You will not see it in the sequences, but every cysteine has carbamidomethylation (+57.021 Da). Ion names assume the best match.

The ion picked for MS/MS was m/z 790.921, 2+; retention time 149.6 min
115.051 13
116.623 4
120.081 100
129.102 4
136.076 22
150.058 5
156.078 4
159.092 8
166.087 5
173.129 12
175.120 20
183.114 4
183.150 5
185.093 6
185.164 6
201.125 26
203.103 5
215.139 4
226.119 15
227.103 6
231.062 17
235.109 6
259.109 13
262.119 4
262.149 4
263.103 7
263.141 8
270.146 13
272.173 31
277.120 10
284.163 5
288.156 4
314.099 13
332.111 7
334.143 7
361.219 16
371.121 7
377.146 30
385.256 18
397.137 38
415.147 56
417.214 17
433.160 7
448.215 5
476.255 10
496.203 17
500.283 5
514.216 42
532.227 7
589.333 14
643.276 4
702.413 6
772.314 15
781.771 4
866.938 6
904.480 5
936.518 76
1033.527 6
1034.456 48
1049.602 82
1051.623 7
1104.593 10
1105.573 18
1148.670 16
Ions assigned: F immonium at 120.081; y9 at 1049.602; y8 at 936.518; b4-H2O at 415.147; b5-H2O at 514.216; int. TV at 201.125; y1 at 175.120; b10 at 1105.573; b2 at 231.062; y3 at 361.219; y10 at 1148.670; y5 at 589.333; b3-H2O at 314.099; int. TV-CO at 173.129; b4 at 433.160; b3 at 332.111; b5 at 532.227; y6 at 702.413; int. FS at 235.109; int. TT-H2O at 185.093; int. TT at 203.103; y2 at 262.149; int. TV-H2O at 183.114
Call: DDTTVIFSLLDVSR - 99%
Elemental formula: C69H113N17O25
Explained intensity: 55%
Organism: Nematostella vectensis
Precursor neutral mass: 1579.827 Da
Order not shown by the fragments: F7-S8

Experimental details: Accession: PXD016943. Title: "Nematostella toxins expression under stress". The specimen is from Nematostella vectensis. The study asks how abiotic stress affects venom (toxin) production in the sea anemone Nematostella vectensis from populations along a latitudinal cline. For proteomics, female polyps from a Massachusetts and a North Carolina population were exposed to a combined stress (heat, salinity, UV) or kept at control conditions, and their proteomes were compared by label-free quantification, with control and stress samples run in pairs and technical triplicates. Conditions of this sample: material: whole polyps (3 females pooled); strain: North Carolina population; treatment: control (20 °C, normal conditions). The digestion used trypsin. The fragmentation method was HCD, and the measurements were made on Q Exactive.